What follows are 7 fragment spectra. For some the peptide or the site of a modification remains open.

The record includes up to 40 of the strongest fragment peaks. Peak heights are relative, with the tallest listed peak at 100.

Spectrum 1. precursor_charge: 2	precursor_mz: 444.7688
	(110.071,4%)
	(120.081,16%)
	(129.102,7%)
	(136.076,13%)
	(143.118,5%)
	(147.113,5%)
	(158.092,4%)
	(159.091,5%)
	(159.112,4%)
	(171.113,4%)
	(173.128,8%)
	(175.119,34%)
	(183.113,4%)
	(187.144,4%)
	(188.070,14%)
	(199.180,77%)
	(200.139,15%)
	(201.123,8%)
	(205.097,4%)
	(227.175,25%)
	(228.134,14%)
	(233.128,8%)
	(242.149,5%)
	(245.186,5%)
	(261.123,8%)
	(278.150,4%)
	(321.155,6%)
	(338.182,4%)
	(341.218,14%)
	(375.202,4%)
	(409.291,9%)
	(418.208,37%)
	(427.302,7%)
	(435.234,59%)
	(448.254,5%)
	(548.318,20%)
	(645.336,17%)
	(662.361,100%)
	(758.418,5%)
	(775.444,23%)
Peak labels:
mz,ion
175.119,y1
338.182,y2
435.234,y3
548.318,y4
662.361,y5
775.444,y6
227.175,b2
341.218,b3
158.092,y1-NH3
321.155,y2-NH3
418.208,y3-NH3
645.336,y5-NH3
758.418,y6-NH3
199.180,a2
200.139,int(LN-CO)
228.134,int(LN)
233.128,int(PY-CO)
261.123,int(PY)
136.076,imm Y
Interpretation: LLNIPYR [very likely, 95%]
Precursor mass error: +0.2 ppm | Order taken from the database: none

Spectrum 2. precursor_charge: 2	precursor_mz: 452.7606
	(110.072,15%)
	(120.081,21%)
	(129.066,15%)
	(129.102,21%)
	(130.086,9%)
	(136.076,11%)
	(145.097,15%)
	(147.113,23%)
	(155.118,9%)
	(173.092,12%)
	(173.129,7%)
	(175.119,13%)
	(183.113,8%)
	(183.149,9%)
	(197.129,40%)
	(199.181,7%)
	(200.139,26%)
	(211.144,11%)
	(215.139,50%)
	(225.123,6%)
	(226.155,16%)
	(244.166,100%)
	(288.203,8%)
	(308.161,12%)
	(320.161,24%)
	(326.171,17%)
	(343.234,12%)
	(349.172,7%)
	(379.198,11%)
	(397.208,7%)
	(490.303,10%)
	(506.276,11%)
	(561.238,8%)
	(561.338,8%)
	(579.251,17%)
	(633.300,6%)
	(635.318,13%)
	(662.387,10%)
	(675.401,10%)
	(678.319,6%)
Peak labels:
mz,ion
147.113,y1
244.166,y2
343.234,y3
490.303,y4
561.338,y5
662.387,y6
129.102,y1-H2O
130.086,y1-NH3
226.155,y2-H2O
225.123,b2-H2O
326.171,b3-H2O
397.208,b4-H2O
215.139,a2
145.097,int(TA-CO)
173.092,int(TA)
197.129,int(VP)
320.161,int(TAF)
120.081,imm F
Interpretation: EITAFVPK [near certain, 98%]
Precursor mass error: +0.1 ppm | Order taken from the database: E1-I2

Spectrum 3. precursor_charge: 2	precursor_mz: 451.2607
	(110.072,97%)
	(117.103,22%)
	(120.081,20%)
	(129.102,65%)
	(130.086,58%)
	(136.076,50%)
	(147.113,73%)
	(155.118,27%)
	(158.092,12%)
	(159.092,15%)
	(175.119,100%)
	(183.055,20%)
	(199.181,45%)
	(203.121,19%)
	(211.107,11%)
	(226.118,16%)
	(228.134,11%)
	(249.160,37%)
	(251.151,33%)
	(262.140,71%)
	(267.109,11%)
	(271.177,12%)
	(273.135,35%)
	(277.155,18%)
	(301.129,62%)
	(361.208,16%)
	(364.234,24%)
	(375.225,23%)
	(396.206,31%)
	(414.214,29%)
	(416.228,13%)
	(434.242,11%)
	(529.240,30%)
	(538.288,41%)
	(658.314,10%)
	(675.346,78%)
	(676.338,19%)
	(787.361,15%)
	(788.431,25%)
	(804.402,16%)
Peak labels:
mz,ion
147.113,y1
262.140,y2
375.225,y3
538.288,y4
675.346,y5
788.431,y6
364.234,b3
129.102,y1-H2O
130.086,y1-NH3
658.314,y5-NH3
199.181,a2
249.160,int(YL-CO)
251.151,int(LH)
273.135,int(HY-CO)
277.155,int(YL)
301.129,int(HY)
414.214,int(LHY)
529.240,int(HYLD)
110.072,imm H
136.076,imm Y
Interpretation: ILHYLDK [near certain, 98%]
Precursor mass error: -0.1 ppm | Order taken from the database: none

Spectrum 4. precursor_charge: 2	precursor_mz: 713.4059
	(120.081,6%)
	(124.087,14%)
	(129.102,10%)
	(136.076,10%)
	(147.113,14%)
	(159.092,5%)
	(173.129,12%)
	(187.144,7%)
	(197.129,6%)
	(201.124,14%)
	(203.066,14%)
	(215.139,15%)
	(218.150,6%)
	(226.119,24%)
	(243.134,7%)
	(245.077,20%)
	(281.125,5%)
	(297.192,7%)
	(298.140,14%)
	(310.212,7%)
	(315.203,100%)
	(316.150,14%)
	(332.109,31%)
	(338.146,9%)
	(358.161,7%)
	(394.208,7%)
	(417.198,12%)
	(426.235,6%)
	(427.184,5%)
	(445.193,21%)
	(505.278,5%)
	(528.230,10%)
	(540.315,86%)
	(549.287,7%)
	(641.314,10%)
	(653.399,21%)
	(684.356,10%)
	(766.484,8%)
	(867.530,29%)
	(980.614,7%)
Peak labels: nothing assigned
Interpretation: not identified

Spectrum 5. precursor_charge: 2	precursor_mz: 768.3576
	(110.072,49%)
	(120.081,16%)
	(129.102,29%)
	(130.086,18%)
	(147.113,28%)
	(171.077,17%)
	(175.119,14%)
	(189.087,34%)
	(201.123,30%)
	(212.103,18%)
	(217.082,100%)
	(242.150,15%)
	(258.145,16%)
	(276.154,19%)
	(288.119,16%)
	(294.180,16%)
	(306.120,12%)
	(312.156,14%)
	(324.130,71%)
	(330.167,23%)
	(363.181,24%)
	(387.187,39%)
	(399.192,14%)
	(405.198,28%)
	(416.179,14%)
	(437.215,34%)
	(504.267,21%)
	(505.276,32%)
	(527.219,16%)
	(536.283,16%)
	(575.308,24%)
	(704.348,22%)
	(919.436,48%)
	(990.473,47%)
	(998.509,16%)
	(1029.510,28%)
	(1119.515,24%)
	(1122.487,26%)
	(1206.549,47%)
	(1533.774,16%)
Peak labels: nothing assigned
Interpretation: no peptide assigned

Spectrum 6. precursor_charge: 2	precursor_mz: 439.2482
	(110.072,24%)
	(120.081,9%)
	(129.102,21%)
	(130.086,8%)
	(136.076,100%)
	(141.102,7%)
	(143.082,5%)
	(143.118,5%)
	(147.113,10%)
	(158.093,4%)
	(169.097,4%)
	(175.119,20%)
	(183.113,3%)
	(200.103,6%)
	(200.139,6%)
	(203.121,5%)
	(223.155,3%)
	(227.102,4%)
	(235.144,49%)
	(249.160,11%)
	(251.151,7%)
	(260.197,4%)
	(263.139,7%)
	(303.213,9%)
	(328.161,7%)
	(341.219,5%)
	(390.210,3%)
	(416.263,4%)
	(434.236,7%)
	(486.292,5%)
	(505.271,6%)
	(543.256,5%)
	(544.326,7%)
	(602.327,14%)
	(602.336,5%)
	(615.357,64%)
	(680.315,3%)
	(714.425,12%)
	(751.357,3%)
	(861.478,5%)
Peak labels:
mz,ion
175.119,y1
416.263,y3
615.357,y5
714.425,y6
263.139,b2
158.093,y1-NH3
235.144,a2
200.103,int(AQ)
328.161,int(AQQ)
136.076,imm Y
Interpretation: YVAQQLR [likely, 80%]

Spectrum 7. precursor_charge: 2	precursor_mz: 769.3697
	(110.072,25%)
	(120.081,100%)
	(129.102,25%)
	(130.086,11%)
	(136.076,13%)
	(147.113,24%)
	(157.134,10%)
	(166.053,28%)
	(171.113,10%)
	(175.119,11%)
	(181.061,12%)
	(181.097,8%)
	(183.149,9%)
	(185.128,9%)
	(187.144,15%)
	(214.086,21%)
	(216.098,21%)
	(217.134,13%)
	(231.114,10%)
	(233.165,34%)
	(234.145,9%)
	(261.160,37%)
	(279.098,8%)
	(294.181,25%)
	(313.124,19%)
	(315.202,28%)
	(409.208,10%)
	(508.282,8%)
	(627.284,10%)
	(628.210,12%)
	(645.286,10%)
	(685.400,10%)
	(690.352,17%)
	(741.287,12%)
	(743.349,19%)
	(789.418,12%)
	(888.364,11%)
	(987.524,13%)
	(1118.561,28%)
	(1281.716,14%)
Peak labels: nothing assigned
Interpretation: no reliable match

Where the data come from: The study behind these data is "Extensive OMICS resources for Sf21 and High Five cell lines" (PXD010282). Species listed for the study: Spodoptera frugiperda and Trichoplusia ni. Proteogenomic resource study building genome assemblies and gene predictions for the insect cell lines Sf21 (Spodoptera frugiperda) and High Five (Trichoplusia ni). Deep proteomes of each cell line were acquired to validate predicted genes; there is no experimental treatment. Protease for the digest: trypsin. Note that fragments of known charge are reported as if singly charged.